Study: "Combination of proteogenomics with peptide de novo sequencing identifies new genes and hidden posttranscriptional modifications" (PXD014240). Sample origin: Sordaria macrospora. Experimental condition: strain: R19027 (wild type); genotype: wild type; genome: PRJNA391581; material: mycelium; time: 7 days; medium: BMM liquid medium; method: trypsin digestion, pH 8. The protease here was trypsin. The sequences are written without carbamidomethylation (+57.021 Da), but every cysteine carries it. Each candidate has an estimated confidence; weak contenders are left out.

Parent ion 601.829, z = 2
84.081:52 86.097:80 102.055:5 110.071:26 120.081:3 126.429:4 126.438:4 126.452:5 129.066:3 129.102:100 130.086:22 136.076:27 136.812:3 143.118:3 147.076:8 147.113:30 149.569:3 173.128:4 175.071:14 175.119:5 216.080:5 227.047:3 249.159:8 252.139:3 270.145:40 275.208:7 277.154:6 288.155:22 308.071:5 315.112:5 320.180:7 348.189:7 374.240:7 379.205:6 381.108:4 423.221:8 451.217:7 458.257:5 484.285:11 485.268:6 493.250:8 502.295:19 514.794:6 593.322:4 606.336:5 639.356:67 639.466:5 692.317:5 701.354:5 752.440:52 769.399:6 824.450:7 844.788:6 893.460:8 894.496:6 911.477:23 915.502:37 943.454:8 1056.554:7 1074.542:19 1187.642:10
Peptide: SSLYLHQNIK
Estimated probability: 99%
Mods: none; Calculated mass: 1201.6455 Da; Bonds covered: 8 of 9; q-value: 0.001; Protein: Beta-hexosaminidase (SMACR_04610, A0A8S9A4X4); Location: 36-45; Taxon: Sordaria macrospora; Observed mass: 1201.643 Da
Ion assignments:
84.081,immonium K-NH3
86.097,immonium L/I
110.071,immonium H
129.102,y1-H2O
130.086,y1-NH3
136.076,immonium Y
147.076,a2
147.113,y1
175.071,b2
249.159,internal LY-CO
270.145,b3-H2O
277.154,internal LY
288.155,b3
320.180,y5++
374.240,y3
379.205,internal LHQ
423.221,a4
451.217,b4
458.257,y7++
484.285,y4-H2O
485.268,y4-NH3
493.250,internal LHQN
502.295,y4
514.794,y8++
593.322,precursor-NH3++
639.356,y5
701.354,b6
752.440,y6
915.502,y7
943.454,b8
1056.554,b9